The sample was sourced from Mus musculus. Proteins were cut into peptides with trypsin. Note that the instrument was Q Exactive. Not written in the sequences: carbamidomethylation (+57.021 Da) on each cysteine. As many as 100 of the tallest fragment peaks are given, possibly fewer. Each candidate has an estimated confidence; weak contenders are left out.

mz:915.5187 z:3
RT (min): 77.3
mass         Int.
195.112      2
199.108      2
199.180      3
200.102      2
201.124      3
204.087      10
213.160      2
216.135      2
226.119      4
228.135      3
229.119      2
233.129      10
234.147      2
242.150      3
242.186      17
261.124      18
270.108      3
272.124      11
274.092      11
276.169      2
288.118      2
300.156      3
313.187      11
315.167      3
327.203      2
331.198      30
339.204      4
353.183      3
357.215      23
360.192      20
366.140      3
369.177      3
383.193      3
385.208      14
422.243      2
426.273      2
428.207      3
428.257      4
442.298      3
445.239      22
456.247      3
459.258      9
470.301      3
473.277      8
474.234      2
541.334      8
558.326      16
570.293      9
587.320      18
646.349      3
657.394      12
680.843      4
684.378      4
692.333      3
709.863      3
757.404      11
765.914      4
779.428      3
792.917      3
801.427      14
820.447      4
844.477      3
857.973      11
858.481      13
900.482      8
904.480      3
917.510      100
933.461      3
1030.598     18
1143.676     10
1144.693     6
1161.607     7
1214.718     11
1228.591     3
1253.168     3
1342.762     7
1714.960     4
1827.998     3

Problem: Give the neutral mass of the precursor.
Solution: 2743.534 Da; that is (m/z − 1.00728) times 3.

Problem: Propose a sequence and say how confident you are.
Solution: LKDIASEFKEQLQALIPYVLNPSK
Certainty: 0.99
Could also be: none in contention

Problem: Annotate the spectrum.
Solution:
200.102	int QA
201.124	int DI-CO
213.160	int VL
216.135	y2-H2O
228.135	int LN
229.119	int DI
233.129	int PY-CO
234.147	y2
242.150	int QL
242.186	b2
261.124	int PY
270.108	int ASE-H2O
276.169	int FK
288.118	int ASE
300.156	int DIA
313.187	y3-H2O
327.203	int VLN
331.198	y3
339.204	b3-H2O
357.215	b3
360.192	int PYV
426.273	int LQAL
428.207	y4-NH3
445.239	y4
459.258	y8(2+)
470.301	b4
473.277	int IPYV
541.334	b5
558.326	y5
587.320	int PYVLN
657.394	y6
757.404	b7
765.914	b13(2+)
792.917	b14-NH3(2+)
801.427	b14(2+)
820.447	y7
857.973	b15(2+)
858.481	b15(2+) M+1
900.482	y8-NH3
904.480	b8
917.510	y8
1030.598	y9
1143.676	y10
1161.607	b10
1214.718	y11
1342.762	y12
1714.960	b15
1827.998	b16

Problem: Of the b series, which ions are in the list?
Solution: b2, b3, b4, b5, b7, b8, b10, b13, b14, b15 and b16.

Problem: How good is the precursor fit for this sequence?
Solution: The calculated m/z equals 915.5126; accordingly, the error equals +6.6 ppm.

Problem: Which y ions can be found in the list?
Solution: y2, y3, y4, y5, y6, y7, y8, y9, y10, y11 and y12.